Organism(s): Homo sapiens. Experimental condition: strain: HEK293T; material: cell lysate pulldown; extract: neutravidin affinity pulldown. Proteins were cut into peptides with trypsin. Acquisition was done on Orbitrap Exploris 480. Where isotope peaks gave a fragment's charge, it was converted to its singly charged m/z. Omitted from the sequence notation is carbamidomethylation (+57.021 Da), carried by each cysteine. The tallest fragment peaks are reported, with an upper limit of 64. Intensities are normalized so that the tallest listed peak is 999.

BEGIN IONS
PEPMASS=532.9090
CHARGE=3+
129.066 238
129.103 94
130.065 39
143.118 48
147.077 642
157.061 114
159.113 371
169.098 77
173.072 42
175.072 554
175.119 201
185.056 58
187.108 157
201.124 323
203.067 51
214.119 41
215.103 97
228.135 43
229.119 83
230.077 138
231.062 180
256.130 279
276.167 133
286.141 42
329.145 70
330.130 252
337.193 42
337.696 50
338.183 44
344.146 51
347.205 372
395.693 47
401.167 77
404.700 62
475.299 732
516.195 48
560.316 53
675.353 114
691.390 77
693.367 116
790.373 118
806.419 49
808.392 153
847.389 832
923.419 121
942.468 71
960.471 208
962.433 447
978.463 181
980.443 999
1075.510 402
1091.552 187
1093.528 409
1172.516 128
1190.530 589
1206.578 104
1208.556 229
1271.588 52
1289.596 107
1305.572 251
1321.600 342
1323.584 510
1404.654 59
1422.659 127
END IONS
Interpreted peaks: -
Peptide call: no confident match
Observed mass: 1595.705 Da